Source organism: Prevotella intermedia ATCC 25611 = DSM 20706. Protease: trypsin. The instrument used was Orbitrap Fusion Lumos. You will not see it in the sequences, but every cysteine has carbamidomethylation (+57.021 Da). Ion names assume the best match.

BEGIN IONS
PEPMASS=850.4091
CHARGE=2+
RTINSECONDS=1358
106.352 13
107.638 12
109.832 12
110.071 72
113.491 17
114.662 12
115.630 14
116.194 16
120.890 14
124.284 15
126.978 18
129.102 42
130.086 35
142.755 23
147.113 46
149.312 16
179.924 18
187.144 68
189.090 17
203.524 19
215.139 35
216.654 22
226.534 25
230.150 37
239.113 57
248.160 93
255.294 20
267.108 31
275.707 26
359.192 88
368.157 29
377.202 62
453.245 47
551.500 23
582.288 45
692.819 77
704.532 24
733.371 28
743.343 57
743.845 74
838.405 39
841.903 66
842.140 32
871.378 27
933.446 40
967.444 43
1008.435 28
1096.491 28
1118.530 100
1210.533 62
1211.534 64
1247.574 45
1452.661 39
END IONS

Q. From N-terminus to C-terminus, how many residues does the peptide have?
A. Peptide length = 15 residues.

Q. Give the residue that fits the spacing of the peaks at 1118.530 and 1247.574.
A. Taking the difference yields 129.044, in agreement with glutamate (E), residue mass 129.043.

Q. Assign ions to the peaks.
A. 147.11 [y1], 248.16 [y2], 377.20 [y3], 733.37 [y6], 933.45 [y8], 1118.53 [y10], 1247.57 [y11], 692.82 [y12++], 743.34 [y13++], 215.14 [b2], 453.25 [b4], 582.29 [b5], 838.41 [b8], 967.44 [b9], 1096.49 [b10], 1210.53 [b11], 1452.66 [b13], 129.10 [y1-H2O], 130.09 [y1-NH3], 230.15 [y2-H2O], 359.19 [y3-H2O], 187.14 [a2], 841.90 [p-NH3++], 239.11 [int. TH], 267.11 [int. HE], 368.16 [int. THE], 110.07 [imm. H], 743.85 [y13++ M+1], 1211.53 [b11 M+1]

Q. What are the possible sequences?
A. TLTHEGQAEENIETK
Confidence: confident